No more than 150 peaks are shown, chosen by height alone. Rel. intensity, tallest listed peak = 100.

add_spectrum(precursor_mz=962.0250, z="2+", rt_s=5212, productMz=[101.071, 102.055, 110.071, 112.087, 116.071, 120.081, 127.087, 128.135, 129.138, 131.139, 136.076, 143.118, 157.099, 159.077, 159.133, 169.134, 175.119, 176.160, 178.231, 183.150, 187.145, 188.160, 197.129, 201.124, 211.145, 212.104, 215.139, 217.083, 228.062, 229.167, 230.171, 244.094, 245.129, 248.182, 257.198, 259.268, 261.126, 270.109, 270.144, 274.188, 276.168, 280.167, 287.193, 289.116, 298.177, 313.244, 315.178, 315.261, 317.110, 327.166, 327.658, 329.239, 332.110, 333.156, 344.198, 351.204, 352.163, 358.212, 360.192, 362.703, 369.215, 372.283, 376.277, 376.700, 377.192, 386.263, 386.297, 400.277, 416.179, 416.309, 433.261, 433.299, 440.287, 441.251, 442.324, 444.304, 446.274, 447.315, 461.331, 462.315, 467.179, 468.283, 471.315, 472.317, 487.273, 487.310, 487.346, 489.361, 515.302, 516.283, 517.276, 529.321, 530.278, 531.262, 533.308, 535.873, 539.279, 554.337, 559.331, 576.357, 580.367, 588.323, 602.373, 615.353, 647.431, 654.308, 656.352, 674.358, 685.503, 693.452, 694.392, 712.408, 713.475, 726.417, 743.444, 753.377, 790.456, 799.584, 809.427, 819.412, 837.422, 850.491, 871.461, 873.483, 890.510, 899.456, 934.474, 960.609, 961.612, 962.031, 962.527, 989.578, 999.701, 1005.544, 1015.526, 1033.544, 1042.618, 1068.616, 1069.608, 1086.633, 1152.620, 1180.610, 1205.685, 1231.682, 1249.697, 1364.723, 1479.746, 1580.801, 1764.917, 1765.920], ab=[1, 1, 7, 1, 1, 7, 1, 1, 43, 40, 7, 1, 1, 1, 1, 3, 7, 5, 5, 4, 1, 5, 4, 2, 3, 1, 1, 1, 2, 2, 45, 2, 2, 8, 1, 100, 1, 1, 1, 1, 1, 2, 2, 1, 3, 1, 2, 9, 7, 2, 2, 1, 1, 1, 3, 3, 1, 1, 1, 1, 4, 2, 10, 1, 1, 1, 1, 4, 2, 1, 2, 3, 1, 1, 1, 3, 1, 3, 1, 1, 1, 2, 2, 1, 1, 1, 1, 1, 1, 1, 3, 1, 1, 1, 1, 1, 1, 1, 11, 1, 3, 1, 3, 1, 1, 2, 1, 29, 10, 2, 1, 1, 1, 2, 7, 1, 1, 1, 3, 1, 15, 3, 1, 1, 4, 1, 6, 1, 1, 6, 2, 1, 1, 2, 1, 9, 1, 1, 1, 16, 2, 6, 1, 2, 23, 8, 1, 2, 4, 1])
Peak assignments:
175.12 y(1)
276.17 y(2)
446.27 y(4)
533.31 y(5)
743.44 y(7)
890.51 y(8)
989.58 y(9)
1086.63 y(10)
1249.70 y(11)
1364.72 y(12)
1479.75 y(13)
1580.80 y(14)
444.30 b(2)
559.33 b(3)
674.36 b(4)
837.42 b(5)
934.47 b(6)
1033.54 b(7)
1180.61 b(8)
358.21 y(3)-17
516.28 y(5)-17
726.42 y(7)-17
873.48 y(8)-17
1068.62 y(10)-18
1069.61 y(10)-17
1231.68 y(11)-18
656.35 b(4)-18
819.41 b(5)-18
1015.53 b(7)-18
315.26 a(1)
416.31 a(2)
809.43 a(5)
1005.54 a(7)
1152.62 a(8)
962.03 precursor^2
280.17 PIS-18 internal
298.18 PIS internal
332.11 TDD internal
344.20 PVF internal
360.19 YPV internal
369.22 PISA internal
441.25 PVFP internal
468.28 PISAV internal
554.34 PVFPI internal
112.09 Imm-R-17
120.08 Imm-F
136.08 Imm-Y
230.17 cleaved tag
128.14 reporter ion
129.14 reporter ion
131.14 reporter ion
962.53 precursor^2 iso1
Best hit: (+229.16)-LTDDYPVFPISAVTR
P(correct): 99%
Runners-up: nothing close
Modified residues: a TMT 6/10/11-plex tag on the N-terminus | Formula: C86[13C]4H140N19[15N]O26 | Theoretical neutral mass: 1922.0352 Da | Matched intensity: 55% | Cleavages seen: 12 of 14 | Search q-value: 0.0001 | Order not shown by the fragments: P9-I10, A12-V13

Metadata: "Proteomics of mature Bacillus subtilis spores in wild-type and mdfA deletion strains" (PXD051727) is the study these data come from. organism=Bacillus subtilis PY79. Recorded for this sample: strain: PY79; material: mature spores; extract: high pH reversed-phase peptide fraction; fraction: 4. The protease here was trypsin. MS used: Orbitrap Fusion.